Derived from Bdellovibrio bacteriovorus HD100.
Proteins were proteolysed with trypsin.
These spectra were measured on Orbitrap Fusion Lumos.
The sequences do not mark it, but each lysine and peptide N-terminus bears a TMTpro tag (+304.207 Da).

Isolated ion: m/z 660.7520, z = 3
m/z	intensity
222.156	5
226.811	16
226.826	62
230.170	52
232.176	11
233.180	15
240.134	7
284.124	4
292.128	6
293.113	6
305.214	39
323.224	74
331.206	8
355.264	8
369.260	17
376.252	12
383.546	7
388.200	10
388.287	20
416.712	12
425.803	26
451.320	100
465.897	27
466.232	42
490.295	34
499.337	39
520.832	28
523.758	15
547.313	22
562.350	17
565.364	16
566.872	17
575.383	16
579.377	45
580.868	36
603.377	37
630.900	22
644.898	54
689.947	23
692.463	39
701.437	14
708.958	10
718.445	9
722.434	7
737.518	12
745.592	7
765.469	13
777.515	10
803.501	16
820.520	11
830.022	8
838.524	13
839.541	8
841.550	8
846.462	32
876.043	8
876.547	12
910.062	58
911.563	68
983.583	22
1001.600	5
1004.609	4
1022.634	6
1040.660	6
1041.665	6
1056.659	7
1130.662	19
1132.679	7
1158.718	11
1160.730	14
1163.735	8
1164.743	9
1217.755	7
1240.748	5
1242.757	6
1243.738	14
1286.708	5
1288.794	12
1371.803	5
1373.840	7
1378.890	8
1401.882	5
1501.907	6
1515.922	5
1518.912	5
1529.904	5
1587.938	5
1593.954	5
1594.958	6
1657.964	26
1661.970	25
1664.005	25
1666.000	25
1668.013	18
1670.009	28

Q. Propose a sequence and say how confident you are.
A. KLFYQLQK
Confidence: almost certain, 99%

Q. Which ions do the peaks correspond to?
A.
y1: 451.320
y2: 579.377
y3: 692.463
y4: 820.520
y5: 983.583
y6: 1130.662
y7: 1243.738
b1: 737.518
b1++: 369.260
b2++: 425.803
b3++: 499.337
b4: 1160.730
b4++: 580.868
b5: 1288.794
b5++: 644.898
b6: 1401.882
b6++: 701.437
b7++: 765.469
y2-NH3: 562.350
y4-NH3: 803.501
cleaved tag: 305.214

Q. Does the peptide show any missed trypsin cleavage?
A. Number missed: 1, directly after K1.

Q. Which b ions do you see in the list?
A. b1, b2, b3, b4, b5, b6 and b7.

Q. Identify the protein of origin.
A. RNA polymerase sigma factor (rp32, Q6MI57), residues 221 to 228.